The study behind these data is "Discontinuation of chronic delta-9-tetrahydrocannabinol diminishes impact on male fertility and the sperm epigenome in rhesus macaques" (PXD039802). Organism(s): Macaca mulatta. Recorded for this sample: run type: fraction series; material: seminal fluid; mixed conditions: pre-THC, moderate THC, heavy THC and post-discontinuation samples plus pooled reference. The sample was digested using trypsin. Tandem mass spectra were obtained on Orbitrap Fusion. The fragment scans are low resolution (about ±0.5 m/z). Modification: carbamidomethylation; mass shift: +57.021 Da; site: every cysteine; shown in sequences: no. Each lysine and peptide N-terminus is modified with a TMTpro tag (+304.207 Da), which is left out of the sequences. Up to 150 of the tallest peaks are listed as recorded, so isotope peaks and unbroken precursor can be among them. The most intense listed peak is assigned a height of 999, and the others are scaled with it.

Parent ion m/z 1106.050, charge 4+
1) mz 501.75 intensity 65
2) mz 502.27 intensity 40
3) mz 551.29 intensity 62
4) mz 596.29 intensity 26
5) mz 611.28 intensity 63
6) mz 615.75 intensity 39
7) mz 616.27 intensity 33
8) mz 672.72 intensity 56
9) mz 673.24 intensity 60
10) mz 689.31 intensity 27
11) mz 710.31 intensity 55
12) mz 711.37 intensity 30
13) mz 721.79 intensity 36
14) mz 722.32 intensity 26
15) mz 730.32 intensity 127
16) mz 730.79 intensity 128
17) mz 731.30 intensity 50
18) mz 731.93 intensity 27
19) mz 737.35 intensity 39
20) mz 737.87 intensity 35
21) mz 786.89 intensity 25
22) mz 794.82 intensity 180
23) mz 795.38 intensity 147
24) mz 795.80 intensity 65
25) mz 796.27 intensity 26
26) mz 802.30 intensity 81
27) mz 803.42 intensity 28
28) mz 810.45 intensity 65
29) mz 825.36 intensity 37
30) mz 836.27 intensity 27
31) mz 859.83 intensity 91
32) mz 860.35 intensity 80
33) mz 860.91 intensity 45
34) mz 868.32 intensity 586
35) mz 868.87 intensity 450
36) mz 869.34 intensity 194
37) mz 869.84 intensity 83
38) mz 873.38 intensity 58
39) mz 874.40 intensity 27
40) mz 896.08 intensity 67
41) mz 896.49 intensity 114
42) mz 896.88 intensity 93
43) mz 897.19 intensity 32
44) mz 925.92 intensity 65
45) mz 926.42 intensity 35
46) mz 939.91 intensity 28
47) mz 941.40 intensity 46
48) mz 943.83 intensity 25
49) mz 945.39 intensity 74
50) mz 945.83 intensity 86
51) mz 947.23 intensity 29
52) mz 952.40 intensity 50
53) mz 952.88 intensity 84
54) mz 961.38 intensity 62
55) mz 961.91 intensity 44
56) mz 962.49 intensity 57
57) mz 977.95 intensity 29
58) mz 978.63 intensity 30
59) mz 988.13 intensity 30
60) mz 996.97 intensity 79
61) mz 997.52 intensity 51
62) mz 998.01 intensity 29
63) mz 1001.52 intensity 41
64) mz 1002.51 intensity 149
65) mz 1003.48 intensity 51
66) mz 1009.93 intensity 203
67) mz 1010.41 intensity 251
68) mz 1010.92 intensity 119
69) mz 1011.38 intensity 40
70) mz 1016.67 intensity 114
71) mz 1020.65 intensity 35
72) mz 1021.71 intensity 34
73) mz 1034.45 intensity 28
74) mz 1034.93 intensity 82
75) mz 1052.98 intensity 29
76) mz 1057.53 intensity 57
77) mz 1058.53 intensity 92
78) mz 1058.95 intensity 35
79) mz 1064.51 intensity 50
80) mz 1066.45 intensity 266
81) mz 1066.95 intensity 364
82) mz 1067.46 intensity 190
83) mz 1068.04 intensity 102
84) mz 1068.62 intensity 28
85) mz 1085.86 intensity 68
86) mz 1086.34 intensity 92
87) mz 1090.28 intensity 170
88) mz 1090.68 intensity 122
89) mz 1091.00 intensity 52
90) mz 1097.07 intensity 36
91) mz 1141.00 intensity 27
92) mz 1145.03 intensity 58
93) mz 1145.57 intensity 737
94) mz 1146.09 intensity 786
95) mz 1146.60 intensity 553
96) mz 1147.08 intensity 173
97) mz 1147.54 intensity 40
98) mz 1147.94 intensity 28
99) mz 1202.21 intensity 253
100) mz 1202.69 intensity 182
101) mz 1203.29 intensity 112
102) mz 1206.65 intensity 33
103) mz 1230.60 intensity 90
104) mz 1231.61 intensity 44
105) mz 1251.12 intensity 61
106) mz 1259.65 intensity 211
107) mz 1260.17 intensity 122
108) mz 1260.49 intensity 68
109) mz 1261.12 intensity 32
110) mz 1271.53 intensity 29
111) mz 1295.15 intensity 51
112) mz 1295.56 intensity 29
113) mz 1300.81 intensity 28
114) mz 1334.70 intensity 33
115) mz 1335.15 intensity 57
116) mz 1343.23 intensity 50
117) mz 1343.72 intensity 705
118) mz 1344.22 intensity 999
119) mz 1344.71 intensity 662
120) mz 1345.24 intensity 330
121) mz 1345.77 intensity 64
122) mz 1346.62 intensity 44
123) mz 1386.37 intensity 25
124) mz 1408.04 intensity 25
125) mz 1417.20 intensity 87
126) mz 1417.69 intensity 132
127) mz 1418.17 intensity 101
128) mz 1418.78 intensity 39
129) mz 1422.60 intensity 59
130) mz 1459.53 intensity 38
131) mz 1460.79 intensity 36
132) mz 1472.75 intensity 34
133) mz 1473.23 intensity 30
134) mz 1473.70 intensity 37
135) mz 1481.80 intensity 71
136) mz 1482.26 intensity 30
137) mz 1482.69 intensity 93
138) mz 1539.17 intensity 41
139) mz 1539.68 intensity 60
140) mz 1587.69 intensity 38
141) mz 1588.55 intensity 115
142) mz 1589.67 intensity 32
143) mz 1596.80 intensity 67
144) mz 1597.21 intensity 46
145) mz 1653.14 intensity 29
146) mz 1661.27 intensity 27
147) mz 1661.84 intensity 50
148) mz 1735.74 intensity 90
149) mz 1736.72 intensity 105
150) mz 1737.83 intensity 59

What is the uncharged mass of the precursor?
Taking the proton mass 1.00728 off the m/z and then multiplying by 4 gives 4420.171 Da.

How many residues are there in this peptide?
31 amino acid residues.

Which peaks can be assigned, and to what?
611.28,y_2 +CK
825.36,y_4 +DV
1146.09,y_15++
1202.21,y_16++ +L
1259.65,y_17++ +D
896.49,y_19+++ +PA
1417.69,y_20++ +M[+15.9949]
689.31,b_3 +SHC
802.30,b_4 +L
873.38,b_5 +A
1002.51,b_6 +E
1230.60,b_8 +VE
730.79,b_10++ +ND
1588.55,b_11 +E
794.82,b_11++
1735.74,b_12 +M[+15.9949]
1010.41,b_15++ +PAD
1066.95,b_16++ +L
868.32,b_12++ or y_9++
1343.72,y_19++ or b_22++
803.42,b_4 iso1
874.40,b_5 iso1
1003.48,b_6 iso1
1231.61,b_8 iso1
1589.67,b_11 iso1
1736.72,b_12 iso1

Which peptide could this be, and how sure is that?
  SHCLAEVENDEM[+15.9949]PADLPSLAADYVESKDVCK | 98%

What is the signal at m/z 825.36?
Assignment for m/z 825.36: y_4, i.e. the last 4 residues (DVCK), charge 1+.

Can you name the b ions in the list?
b3, b4, b5, b6, b8, b10, b11, b12, b15 and b16.